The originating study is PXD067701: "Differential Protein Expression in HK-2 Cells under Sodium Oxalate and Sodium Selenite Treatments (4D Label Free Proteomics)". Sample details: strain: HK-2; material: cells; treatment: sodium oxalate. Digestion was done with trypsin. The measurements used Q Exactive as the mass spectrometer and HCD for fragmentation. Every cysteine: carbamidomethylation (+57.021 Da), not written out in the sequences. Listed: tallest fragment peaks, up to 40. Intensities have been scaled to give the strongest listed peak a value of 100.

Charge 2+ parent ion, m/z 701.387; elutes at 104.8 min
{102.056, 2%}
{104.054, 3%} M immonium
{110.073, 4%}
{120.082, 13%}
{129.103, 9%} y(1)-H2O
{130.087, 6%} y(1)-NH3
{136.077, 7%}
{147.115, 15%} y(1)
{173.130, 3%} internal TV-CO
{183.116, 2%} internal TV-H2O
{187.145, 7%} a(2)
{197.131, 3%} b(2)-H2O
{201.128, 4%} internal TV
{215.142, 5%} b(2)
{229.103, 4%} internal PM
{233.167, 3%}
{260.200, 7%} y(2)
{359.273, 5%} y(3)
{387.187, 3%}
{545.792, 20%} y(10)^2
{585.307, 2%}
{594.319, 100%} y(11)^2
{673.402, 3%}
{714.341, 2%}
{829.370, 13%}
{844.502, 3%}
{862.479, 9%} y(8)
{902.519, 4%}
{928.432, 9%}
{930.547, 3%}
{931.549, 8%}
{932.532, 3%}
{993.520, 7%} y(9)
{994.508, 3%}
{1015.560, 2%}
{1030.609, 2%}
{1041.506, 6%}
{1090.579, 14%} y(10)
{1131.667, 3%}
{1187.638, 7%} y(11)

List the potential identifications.
LTPPMGTVMDVLK
Reliability: 0.99
Also possible: n/a

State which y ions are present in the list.
y1, y2, y3, y8, y9, y10 and y11.

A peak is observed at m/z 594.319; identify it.
That's y(11)^2 at m/z 594.319, in other words the last 11 residues (PPMGTVMDVLK), charge 2+.

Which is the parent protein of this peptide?
Transforming growth factor-beta-induced protein ig-h3 (TGFBI, Q15582), residues 498 to 510.

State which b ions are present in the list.
b2.